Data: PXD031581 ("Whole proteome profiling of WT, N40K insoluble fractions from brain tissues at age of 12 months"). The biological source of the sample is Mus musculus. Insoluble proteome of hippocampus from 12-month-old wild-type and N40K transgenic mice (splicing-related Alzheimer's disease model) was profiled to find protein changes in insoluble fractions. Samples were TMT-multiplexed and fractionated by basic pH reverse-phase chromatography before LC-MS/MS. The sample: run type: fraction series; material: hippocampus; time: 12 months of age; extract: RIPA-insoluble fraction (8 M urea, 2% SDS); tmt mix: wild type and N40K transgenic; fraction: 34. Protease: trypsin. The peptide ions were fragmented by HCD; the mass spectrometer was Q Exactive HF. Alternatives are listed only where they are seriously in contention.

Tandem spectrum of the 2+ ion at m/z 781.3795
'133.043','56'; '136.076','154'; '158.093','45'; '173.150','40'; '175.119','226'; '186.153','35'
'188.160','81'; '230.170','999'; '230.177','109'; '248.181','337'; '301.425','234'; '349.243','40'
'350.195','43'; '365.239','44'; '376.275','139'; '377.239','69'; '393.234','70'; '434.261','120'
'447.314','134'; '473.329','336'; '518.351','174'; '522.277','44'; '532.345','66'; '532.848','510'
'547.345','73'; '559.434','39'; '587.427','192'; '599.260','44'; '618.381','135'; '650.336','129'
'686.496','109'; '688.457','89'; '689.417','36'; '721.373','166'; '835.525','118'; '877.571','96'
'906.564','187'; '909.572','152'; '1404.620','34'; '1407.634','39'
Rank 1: [TMT6plex]-YEQAIEC[Carbamidomethyl]YTR
Chance of being right: 99%
Modified residues: a TMT 6/10/11-plex tag on the N-terminus and carbamidomethylation on C7
Calculated monoisotopic mass: 1560.7445 Da
Mass error: -0.1 ppm
Source protein: RNA polymerase II-associated protein 3 (Rpap3, Q9D706)
Location: 300-309
Organism: Mus musculus
Neutral mass: 1560.744 Da
Order not shown by the fragments: I5-E6, C7-T9
Peaks accounted for: Imm-C(cam) at 133.043 | Imm-Y at 136.076 | y1-NH3 at 158.093 | y1 at 175.119 | tag ion at 230.170 | a1 at 365.239 | b1 at 393.234 | b2 at 522.277 | y4 at 599.260 | b3 at 650.336 | b4 at 721.373